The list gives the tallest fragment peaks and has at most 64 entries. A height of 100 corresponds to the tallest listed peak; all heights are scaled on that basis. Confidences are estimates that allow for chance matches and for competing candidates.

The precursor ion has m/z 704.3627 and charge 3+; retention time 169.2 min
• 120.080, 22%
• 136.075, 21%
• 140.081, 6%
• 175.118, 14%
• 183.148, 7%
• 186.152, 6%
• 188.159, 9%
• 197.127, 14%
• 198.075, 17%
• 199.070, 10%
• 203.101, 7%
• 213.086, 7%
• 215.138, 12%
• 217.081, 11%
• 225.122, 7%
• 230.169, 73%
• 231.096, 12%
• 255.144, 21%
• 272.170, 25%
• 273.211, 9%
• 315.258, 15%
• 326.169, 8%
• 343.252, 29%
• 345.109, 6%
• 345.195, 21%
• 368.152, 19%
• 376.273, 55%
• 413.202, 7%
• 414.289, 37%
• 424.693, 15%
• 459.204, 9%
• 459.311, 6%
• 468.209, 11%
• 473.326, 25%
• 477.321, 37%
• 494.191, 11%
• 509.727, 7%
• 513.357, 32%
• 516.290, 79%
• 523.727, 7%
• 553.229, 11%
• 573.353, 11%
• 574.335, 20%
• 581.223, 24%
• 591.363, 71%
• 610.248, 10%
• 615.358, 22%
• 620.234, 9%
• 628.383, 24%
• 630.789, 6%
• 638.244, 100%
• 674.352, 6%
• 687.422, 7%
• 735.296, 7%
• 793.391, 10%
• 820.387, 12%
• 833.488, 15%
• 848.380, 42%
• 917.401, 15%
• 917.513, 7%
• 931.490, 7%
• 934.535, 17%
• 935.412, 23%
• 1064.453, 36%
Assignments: 638.24 = b4 | 230.17 = tag ion | 591.36 = y3 | 376.27 = y1 | 848.38 = b6 | 477.32 = y2 | 1064.45 = b8 | 581.22 = b3 | 935.41 = b7 | 345.20 = b1 | 574.34 = y3-NH3 | 934.54 = y6 | 917.40 = b7-H2O | 833.49 = y5 | 197.13 = int. LT-H2O | 231.10 = int. TE | 215.14 = int. LT | 820.39 = a6 | 217.08 = int. SE | 494.19 = b2 | 553.23 = a3 | 573.35 = y3-H2O | 610.25 = a4 | 199.07 = int. SE-H2O | 620.23 = b4-H2O | 203.10 = int. TE-CO | 687.42 = y4-NH3 | 917.51 = y6-NH3 | 735.30 = b5 | 213.09 = int. TE-H2O | 459.31 = y2-H2O
Suggested sequence: [TMT6plex]-DC[Methylthio]SGPLSELTELNTK[TMT6plex]
Certainty: 0.99
Other candidates: -
Modified residues: a TMT 6/10/11-plex tag on the N-terminus, methylthio (MMTS) blocking on C2 and a TMT 6/10/11-plex tag on K15; Theoretical neutral mass: 2110.0692 Da; Mass error: -1.4 ppm; Share of listed intensity explained: 57%; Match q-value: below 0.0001; Precursor neutral mass: 2110.066 Da; Order not fixed by the main ion series: E11-L12

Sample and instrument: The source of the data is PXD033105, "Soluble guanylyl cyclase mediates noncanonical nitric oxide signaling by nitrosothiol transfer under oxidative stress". The study covers Mus musculus and Rattus norvegicus. The proteins underwent trypsin digestion. Spectrometer: Q Exactive HF.